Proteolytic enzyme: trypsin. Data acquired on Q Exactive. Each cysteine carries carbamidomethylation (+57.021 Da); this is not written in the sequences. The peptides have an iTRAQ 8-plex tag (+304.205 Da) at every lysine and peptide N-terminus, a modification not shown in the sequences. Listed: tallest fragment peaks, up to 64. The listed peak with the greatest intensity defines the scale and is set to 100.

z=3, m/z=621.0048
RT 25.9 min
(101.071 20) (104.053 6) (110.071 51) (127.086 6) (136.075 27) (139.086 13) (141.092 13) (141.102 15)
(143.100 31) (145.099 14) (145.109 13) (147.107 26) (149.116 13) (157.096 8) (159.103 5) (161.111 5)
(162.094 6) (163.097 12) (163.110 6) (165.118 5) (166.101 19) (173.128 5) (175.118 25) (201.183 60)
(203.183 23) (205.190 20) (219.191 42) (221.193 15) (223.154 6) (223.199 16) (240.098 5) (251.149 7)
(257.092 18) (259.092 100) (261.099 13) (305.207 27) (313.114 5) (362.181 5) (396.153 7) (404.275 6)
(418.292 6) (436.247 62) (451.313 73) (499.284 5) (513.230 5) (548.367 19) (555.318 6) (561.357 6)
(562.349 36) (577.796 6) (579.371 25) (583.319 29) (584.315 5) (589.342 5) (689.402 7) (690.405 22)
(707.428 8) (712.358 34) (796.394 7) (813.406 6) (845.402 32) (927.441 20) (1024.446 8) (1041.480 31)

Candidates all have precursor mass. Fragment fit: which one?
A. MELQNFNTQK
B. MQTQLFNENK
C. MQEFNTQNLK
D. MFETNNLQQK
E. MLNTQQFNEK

Answer: D
b and y ions that find a matching peak: 3 for A, 2 for B, 2 for C, 9 for D and 2 for E.

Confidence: 0.99
Ion assignments:
101.071	immonium Q
104.053	immonium M
305.207	intact tag
436.247	b1+
451.313	y1+
555.318	a2+
561.357	y2-H2O+
562.349	y2-NH3+
579.371	y2+
583.319	b2+
690.405	y3-NH3+
707.428	y3+
712.358	b3+
813.406	b4+
927.441	b5+
1024.446	b6-NH3+
1041.480	b6+